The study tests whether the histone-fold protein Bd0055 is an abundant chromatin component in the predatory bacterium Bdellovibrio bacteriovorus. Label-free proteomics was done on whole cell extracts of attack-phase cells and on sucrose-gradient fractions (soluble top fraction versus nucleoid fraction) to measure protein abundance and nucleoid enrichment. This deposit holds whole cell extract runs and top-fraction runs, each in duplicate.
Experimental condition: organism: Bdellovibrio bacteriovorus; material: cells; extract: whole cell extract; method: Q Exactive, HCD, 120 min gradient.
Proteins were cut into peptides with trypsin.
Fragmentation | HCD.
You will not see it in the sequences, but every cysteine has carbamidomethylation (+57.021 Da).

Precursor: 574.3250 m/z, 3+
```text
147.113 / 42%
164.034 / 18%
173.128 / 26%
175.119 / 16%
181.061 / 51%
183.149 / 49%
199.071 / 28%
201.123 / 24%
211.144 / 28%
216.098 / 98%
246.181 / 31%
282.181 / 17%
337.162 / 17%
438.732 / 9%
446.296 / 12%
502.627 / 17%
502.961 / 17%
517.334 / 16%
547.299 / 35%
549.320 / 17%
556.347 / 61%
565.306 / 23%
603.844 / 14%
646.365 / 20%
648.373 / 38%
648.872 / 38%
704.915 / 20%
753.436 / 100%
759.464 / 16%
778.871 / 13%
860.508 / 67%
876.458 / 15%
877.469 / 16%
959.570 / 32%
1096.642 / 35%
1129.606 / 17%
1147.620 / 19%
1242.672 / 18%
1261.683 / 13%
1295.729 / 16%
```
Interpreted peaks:
- 147.113: y1
- 246.181: y2
- 446.296: y4
- 517.334: y5
- 759.464: y7
- 860.508: y8
- 959.570: y9
- 1096.642: y10
- 1295.729: y12
- 648.373: y12++
- 704.915: y13++
- 753.436: y14++
- 502.627: y14+++
- 216.098: b2
- 603.844: y11-H2O++
- 199.071: b2-NH3
- 173.128: VT-CO internal
- 183.149: PI-CO internal
- 201.123: VT internal
- 211.144: PI internal
- 282.181: PIA internal
- 337.162: AQH internal
- 547.299: PIAQH internal
- 646.365: PIAQHV internal
- 502.961: y14+++ 13C
- 648.872: y12++ 13C
Suggested sequence: SQPIAQHVTELASLVK
Confidence: near certain
Mods: none
Elemental formula: C76H129N21O24
Precursor error: +0.7 ppm
Share of listed intensity explained: 74%
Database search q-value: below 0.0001
From protein: Orotidine 5'-phosphate decarboxylase (pyrF, Q6MIZ8)
Precursor neutral mass: 1719.953 Da